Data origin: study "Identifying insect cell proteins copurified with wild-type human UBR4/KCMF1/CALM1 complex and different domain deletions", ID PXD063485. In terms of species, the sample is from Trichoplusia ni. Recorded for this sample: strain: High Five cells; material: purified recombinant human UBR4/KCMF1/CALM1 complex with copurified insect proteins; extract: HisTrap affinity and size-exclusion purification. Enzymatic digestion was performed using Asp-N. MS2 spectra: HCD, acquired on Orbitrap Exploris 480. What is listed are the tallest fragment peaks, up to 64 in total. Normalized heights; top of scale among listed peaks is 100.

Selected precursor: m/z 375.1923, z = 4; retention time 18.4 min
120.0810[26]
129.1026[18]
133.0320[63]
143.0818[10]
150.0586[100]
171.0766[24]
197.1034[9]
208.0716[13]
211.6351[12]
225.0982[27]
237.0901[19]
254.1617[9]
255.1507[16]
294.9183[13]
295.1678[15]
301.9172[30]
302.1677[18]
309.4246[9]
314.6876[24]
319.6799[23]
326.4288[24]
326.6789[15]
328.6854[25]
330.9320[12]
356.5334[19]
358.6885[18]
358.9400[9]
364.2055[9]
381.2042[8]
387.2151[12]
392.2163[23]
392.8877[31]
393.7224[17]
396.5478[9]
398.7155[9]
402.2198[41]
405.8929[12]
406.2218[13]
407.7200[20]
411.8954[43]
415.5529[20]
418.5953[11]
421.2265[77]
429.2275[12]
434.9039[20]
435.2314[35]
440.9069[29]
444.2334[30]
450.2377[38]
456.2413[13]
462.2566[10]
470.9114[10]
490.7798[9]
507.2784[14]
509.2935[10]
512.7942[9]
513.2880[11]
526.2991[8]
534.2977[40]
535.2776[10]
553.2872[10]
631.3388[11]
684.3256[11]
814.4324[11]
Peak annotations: 150.0586: y(1) +M | 237.0901: y(2) +S | 684.3256: y(6) | 470.9114: y(12)(3+) | 225.0982: b(2) +SH | 509.2935: b(4) +RK | 255.1507: b(4)(2+) | 328.6854: b(5)(2+) +F | 814.4324: b(7) +SA | 407.7200: b(7)(2+) | 456.2413: b(8)(2+) +P | 534.2977: b(9)(2+) +R | 356.5334: b(9)(3+) | 402.2198: b(10)(3+) +H | 631.3388: b(11)(2+) +G | 421.2265: b(11)(3+) | 450.2377: b(12)(3+) +S | 319.6799: b(5)-H2O(2+) | 398.7155: b(7)-H2O(2+) | 197.1034: a(2) | 254.1617: int(PR) | 462.2566: int(APRH) | 535.2776: int(PRHGS) | 120.0810: Imm-F
Match: SHRKFSAPRHGSM
Confidence: 99%
Elemental formula: C63H100N24O17S | Mass error: -1.2 ppm | Cleavages seen: 10 of 12 | From protein: 60S ribosomal protein L3 (LOC113506956, A0A7E5WYP5) | Species: Trichoplusia ni | Precursor neutral mass: 1496.740 Da | Peptide ends: one end was not made by the enzyme | Order taken from the database: R3-K4, S6-A7